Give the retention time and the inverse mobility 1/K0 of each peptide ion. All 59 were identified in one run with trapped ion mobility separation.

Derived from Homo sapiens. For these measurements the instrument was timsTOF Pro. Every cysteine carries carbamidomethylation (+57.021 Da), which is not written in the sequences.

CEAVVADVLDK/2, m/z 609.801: 52.1 min, 1/K0 0.918
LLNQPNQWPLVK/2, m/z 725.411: 63.8 min, 1/K0 1.025
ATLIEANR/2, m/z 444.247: 26.1 min, 1/K0 0.798
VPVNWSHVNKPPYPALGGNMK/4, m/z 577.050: 53.6 min, 1/K0 0.911
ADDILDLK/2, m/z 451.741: 51.5 min, 1/K0 0.814
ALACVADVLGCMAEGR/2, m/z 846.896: 80.0 min, 1/K0 1.079
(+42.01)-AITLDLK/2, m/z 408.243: 37.2 min, 1/K0 0.784
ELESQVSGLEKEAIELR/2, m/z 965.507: 66.6 min, 1/K0 1.212
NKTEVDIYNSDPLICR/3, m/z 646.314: 56.3 min, 1/K0 0.851
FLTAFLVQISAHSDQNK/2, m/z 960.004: 76.4 min, 1/K0 1.253
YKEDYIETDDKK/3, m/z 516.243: 22.7 min, 1/K0 0.803
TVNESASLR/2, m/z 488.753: 20.7 min, 1/K0 0.806
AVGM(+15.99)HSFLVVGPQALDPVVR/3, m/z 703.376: 73.8 min, 1/K0 0.894
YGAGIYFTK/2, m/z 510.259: 45.7 min, 1/K0 0.839
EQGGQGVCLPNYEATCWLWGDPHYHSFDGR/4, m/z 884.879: 80.9 min, 1/K0 0.983
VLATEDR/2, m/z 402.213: 13.7 min, 1/K0 0.758
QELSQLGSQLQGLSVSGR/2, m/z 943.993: 67.5 min, 1/K0 1.130
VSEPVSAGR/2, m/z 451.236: 20.3 min, 1/K0 0.775
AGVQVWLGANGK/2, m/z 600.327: 50.4 min, 1/K0 0.903
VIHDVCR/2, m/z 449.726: 10.1 min, 1/K0 0.797
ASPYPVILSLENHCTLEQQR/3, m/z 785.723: 68.2 min, 1/K0 0.905
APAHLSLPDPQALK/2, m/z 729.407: 53.5 min, 1/K0 1.012
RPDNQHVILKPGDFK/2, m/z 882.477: 31.4 min, 1/K0 1.087
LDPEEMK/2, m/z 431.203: 28.2 min, 1/K0 0.778
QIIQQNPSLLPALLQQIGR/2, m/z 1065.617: 97.3 min, 1/K0 1.224
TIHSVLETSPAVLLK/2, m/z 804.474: 64.5 min, 1/K0 1.103
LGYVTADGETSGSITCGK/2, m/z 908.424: 44.6 min, 1/K0 1.092
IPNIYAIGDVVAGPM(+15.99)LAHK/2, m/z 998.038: 77.0 min, 1/K0 1.271
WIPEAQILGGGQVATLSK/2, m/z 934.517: 77.0 min, 1/K0 1.131
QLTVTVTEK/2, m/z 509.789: 33.5 min, 1/K0 0.855
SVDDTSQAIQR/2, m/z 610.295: 24.9 min, 1/K0 0.911
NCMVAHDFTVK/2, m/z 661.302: 35.6 min, 1/K0 0.957
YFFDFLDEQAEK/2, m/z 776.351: 86.7 min, 1/K0 1.021
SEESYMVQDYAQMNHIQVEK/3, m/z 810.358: 58.7 min, 1/K0 0.982
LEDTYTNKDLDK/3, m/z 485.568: 28.1 min, 1/K0 0.767
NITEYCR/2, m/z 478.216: 23.1 min, 1/K0 0.812
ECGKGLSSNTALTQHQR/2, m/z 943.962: 59.4 min, 1/K0 1.122
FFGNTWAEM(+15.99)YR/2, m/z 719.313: 60.2 min, 1/K0 0.996
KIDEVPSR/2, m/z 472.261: 18.2 min, 1/K0 0.819
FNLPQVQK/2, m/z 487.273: 46.2 min, 1/K0 0.826
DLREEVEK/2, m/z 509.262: 25.6 min, 1/K0 0.844
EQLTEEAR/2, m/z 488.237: 19.5 min, 1/K0 0.842
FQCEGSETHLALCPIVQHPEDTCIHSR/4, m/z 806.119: 50.6 min, 1/K0 0.994
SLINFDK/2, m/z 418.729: 38.5 min, 1/K0 0.785
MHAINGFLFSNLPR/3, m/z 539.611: 70.6 min, 1/K0 0.796
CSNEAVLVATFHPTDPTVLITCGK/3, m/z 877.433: 79.9 min, 1/K0 1.000
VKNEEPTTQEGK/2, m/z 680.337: 3.9 min, 1/K0 0.945
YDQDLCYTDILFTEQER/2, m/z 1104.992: 80.2 min, 1/K0 1.234
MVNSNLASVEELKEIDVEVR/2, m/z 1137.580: 72.0 min, 1/K0 1.277
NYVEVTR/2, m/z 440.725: 25.5 min, 1/K0 0.794
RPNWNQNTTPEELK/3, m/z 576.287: 34.5 min, 1/K0 0.840
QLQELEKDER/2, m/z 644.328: 23.2 min, 1/K0 0.960
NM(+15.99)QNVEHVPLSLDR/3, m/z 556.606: 42.8 min, 1/K0 0.848
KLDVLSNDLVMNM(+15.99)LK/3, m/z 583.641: 67.9 min, 1/K0 0.860
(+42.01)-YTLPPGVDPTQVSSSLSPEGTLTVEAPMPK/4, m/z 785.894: 72.0 min, 1/K0 1.043
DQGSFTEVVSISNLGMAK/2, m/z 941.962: 80.9 min, 1/K0 1.164
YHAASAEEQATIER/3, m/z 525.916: 25.3 min, 1/K0 0.812
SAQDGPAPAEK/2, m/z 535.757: 10.9 min, 1/K0 0.830
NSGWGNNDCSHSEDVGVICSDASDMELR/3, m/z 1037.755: 60.9 min, 1/K0 1.084